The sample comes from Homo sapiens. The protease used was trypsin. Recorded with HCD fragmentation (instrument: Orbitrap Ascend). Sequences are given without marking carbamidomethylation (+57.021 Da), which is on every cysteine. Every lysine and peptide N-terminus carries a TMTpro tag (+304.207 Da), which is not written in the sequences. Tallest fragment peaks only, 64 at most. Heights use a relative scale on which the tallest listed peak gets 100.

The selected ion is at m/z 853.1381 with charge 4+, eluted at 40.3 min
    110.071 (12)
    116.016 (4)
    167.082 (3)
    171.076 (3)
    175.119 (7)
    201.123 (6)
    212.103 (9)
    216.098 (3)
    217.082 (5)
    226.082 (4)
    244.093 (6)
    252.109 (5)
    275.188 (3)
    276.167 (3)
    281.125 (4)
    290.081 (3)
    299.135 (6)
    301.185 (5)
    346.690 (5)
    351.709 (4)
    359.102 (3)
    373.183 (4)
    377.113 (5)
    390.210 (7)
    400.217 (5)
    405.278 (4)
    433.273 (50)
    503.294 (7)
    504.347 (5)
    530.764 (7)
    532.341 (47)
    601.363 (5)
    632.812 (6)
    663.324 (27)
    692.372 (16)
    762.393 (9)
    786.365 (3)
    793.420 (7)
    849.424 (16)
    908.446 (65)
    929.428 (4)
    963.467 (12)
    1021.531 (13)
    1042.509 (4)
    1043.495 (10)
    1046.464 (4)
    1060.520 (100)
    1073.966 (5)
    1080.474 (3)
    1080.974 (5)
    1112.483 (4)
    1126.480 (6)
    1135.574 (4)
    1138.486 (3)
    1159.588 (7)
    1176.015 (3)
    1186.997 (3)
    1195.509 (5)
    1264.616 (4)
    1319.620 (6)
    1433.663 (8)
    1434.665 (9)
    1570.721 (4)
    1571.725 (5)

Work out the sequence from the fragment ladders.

A precursor at m/z 853.1381 with charge 4+ means a neutral mass of 3408.523 Da.

y series, C-terminal residue first, counted from water plus a proton (19.018):
y1 175.119: +156.101 = R
y2 276.167: +101.048 = T
y3 390.210: +114.043 = N
y4 503.294: +113.084 = L/I
y5 663.324: +160.030 = C(+57.02)
y6 762.393: +99.069 = V
y7 849.424: +87.031 = S
y8 963.467: +114.043 = N
y9 1060.520: +97.053 = P
y10 1159.588: +99.068 = V
y11 1319.620: +160.032 = C(+57.02)
y12 1433.663: +114.043 = N
y13 1570.721: +137.058 = H
Spacing between the final y ion and MH+: 1838.81 = a stretch that the mass alone does not identify

With a proton (1.007) as the starting point, the b ladder from the N-terminus reads:
b1 433.273: +432.266 = Q with the terminal +304.21
b2 532.341: +99.068 = V
b3 692.372: +160.031 = C(+57.02)
b4 793.420: +101.048 = T
b5 908.446: +115.026 = D
b6 1021.531: +113.085 = L/I
b7 1135.574: +114.043 = N
b8 1264.616: +129.042 = E

b 1264.616 plus y 1570.721 differs from the neutral mass plus two protons by 575.20 = a stretch that the mass alone does not identify

From these steps alone: QVCTDLNE<575.20>HNCVPNSVCLNTR. L stands for leucine or isoleucine, which have the same mass.

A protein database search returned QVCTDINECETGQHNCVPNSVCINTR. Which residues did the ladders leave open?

575.20: C(cam)ETGQ, 575.201 by calculation
Whole peptide: calculated 3408.524 Da, measured 3408.523.

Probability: 99%
Peak identities:
- 175.119: y1 +R
- 276.167: y2 +T
- 390.210: y3 +N
- 503.294: y4 +I
- 663.324: y5 +C
- 762.393: y6 +V
- 849.424: y7 +S
- 963.467: y8 +N
- 1060.520: y9 +P
- 530.764: y9++
- 1159.588: y10 +V
- 1319.620: y11 +C
- 1433.663: y12 +N
- 1570.721: y13 +H
- 433.273: b1 +Q
- 532.341: b2 +V
- 692.372: b3 +C
- 793.420: b4 +T
- 908.446: b5 +D
- 1021.531: b6 +I
- 1135.574: b7 +N
- 1264.616: b8 +E
- 373.183: y3-NH3
- 1042.509: y9-H2O
- 1043.495: y9-NH3
- 405.278: a1
- 504.347: a2
- 212.103: int(PN)
- 216.098: int(NT)
- 217.082: int(TD)
- 226.082: int(NE-H2O)
- 244.093: int(NE)
- 252.109: int(HN)
- 281.125: int(PNS-H2O)
- 290.081: int(EC)
- 299.135: int(PNS)
- 359.102: int(CTD-H2O)
- 377.113: int(CTD)
- 110.071: imm(H)
- 1434.665: y12 isotope
- 1571.725: y13 isotope